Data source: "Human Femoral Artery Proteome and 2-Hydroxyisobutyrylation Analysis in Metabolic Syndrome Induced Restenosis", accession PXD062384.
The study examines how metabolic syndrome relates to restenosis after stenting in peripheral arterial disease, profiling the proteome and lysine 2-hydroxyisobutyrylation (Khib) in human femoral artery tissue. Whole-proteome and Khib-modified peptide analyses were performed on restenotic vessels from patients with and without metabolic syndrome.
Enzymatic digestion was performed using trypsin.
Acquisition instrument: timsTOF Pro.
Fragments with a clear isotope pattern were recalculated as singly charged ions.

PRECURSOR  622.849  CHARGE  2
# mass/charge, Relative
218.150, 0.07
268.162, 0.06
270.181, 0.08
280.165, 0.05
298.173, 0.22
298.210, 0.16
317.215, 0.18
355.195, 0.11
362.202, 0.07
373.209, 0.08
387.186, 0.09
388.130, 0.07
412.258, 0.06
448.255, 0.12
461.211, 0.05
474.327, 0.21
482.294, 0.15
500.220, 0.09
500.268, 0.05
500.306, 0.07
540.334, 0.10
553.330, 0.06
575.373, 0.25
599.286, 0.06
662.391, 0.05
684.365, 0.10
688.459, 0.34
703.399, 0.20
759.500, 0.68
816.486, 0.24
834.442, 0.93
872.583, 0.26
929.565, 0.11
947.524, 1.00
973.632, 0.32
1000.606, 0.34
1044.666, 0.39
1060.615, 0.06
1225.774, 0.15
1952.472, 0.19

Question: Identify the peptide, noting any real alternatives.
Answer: (+42.01)-AAILGDTIMVAK (99%)

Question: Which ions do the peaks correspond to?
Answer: 218.150 = y2+ +AK, 317.215 = y3+ +V, 448.255 = y4+ +M, 662.391 = y6+ +TI, 834.442 = y8+ +GD, 947.524 = y9+ +L, 1060.615 = y10+ +I, 298.173 = b3+ +(+42.01)-AAI, 684.365 = b7+, 280.165 = b3-H2O+, 270.181 = a3+, 298.210 = int. AIL, 387.186 = int. LGDT

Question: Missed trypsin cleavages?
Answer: None present.

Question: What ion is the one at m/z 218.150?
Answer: m/z: 218.150 | Ion: y2+ | Description: the last 2 residues (AK), charge 1+

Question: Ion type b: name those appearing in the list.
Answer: b3 and b7.

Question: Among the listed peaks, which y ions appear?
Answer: y2, y3, y4, y6, y8, y9 and y10.